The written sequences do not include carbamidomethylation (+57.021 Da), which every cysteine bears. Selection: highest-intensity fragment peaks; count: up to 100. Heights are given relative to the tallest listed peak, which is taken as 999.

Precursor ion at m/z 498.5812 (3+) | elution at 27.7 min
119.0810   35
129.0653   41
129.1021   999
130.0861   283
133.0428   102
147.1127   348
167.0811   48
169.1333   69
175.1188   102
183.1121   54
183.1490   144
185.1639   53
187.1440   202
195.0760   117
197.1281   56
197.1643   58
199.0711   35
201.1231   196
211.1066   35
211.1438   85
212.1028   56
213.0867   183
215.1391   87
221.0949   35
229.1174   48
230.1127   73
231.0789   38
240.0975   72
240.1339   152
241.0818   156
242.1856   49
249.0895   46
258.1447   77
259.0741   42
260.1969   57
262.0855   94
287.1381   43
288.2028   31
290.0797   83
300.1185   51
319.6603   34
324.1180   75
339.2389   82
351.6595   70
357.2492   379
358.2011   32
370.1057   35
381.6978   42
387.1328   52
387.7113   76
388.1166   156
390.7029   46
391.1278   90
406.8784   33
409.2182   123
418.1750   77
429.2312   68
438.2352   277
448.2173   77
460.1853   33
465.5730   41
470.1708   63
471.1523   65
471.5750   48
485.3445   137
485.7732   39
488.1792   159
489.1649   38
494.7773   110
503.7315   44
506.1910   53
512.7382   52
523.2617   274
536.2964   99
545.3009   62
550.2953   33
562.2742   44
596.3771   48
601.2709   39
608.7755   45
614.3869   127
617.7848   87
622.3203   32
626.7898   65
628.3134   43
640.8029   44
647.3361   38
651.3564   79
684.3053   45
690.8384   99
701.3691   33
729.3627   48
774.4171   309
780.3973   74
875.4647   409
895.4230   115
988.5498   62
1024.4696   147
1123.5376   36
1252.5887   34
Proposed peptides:
  QEM(+15.99)TLTCEKPIK (99%)
Explained intensity: 52%
Protein's organism: Homo sapiens
Observed mass: 1492.722 Da
Peak labels: y1-H2O 129.10; y1-NH3 130.09; immonium C(cam) 133.04; y1 147.11; a2 230.11; b2-H2O 240.10; b2-NH3 241.08; y2-H2O 242.19; y2 260.20; y3-H2O 339.24; y3 357.25; b3-H2O 387.13; y6++ 387.71; b3-NH3 388.12; internal TCE 391.13; internal CEK 418.18; y7-H2O++ 429.23; y7++ 438.24; y4 485.34; y8-H2O++ 485.77; b4-H2O 488.18; b4-NH3 489.16; y8++ 494.78; b4 506.19; y9-H2O++ 536.30; y9++ 545.30; y5-H2O 596.38; b10-H2O++ 608.78; y5 614.39; y6 774.42; y7 875.46; y8 988.55

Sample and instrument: The analysed material came from Homo sapiens. The protease used was trypsin. Fragmentation: HCD.